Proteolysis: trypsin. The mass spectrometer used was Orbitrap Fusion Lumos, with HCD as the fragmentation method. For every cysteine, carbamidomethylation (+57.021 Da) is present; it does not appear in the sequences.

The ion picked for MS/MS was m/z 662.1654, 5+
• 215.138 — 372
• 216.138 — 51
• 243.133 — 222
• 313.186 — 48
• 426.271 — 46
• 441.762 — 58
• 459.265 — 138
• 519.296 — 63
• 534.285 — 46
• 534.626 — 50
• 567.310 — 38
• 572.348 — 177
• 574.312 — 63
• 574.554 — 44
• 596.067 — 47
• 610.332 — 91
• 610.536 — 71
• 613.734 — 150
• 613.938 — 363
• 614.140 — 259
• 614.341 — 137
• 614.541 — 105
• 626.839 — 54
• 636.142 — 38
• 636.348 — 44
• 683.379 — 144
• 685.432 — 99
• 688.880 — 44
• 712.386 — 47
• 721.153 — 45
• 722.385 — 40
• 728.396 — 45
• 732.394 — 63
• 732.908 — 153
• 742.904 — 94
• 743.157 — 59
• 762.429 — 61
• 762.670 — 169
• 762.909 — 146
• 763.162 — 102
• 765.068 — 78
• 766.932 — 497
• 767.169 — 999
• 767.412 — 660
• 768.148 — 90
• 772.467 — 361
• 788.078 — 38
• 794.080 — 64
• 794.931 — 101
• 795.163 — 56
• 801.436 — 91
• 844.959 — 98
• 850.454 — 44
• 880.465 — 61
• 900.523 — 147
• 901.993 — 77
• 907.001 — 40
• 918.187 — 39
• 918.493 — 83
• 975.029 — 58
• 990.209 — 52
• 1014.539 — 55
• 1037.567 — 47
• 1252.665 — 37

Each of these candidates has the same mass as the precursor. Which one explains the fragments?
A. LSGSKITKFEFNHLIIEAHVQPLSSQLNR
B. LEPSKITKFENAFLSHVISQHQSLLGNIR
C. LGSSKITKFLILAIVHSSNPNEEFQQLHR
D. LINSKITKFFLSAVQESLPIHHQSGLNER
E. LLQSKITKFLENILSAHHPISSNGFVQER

Answer: B

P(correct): 99%
Fragment matches:
m/z 459.265: y4
m/z 572.348: y5
m/z 685.432: y6
m/z 772.467: y7
m/z 900.523: y8
m/z 1037.567: y9
m/z 519.296: y9 2+
m/z 1252.665: y11
m/z 626.839: y11 2+
m/z 683.379: y12 2+
m/z 732.908: y13 2+
m/z 801.436: y14 2+
m/z 534.626: y14 3+
m/z 844.959: y15 2+
m/z 975.029: y17 2+
m/z 880.465: y23 3+
m/z 613.734: y27 5+
m/z 243.133: b2
m/z 441.762: y8-H2O 2+
m/z 574.312: y10-H2O 2+
m/z 215.138: a2
m/z 313.186: internal-PSK
m/z 426.271: internal-PSKI
m/z 613.938: y27 5+ M+1
m/z 614.140: y27 5+ M+2
m/z 614.341: y27 5+ M+3